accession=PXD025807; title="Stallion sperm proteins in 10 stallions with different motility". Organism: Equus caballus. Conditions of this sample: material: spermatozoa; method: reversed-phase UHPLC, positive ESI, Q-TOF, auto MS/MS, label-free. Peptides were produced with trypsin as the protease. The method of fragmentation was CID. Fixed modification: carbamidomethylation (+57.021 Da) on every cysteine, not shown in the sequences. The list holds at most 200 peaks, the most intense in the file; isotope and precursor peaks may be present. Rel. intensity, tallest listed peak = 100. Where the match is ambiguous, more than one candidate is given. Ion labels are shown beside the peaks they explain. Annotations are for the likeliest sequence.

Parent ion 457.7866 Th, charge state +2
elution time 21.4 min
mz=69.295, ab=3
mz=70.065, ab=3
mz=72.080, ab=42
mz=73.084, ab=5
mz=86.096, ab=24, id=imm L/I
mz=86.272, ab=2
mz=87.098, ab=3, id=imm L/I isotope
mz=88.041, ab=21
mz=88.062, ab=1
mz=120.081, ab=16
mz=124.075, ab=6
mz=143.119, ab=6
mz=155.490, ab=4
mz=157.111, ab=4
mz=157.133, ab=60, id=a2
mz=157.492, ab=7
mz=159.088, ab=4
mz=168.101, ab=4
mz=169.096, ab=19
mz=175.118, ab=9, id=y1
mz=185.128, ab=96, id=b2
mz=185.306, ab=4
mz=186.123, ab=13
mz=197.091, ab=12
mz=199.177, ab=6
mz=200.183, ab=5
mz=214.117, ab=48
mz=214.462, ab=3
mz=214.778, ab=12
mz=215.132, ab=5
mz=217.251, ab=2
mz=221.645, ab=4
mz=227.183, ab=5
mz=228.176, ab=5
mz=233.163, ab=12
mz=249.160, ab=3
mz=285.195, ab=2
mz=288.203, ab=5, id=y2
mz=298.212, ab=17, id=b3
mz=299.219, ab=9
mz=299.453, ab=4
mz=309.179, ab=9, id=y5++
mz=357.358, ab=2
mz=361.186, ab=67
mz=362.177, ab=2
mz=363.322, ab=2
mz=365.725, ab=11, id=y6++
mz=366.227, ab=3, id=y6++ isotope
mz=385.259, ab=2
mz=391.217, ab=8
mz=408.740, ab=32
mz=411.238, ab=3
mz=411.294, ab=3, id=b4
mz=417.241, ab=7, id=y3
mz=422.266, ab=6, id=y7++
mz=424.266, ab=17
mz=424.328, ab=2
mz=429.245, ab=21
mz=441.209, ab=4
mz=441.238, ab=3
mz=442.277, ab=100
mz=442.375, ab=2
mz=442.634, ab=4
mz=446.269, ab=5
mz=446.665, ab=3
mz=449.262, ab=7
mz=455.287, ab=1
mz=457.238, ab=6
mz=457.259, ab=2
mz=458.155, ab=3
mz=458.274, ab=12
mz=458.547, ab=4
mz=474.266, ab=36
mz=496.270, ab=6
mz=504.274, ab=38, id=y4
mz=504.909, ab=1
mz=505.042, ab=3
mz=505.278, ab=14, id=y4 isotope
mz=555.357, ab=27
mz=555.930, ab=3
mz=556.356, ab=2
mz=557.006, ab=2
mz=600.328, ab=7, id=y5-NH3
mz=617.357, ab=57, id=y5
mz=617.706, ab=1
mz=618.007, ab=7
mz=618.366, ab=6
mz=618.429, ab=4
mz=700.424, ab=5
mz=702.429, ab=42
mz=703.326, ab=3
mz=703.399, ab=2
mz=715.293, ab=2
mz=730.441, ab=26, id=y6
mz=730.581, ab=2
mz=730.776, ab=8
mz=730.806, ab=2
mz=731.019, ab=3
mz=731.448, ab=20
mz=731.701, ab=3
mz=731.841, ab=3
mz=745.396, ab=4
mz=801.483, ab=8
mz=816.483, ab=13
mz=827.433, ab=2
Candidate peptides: {"ALLLSEIR": 0.90}
Chemical formula: C41H75N11O12
Precursor mass error: -1.1 ppm
Bonds covered: 7 of 7
Observed mass: 913.559 Da
Another precursor seems to contribute: VNFIPGLR (2+), giving 214.117 b2, 361.186 b3, 442.277 y4, 474.266 b4, 555.357 y5, 702.429 y6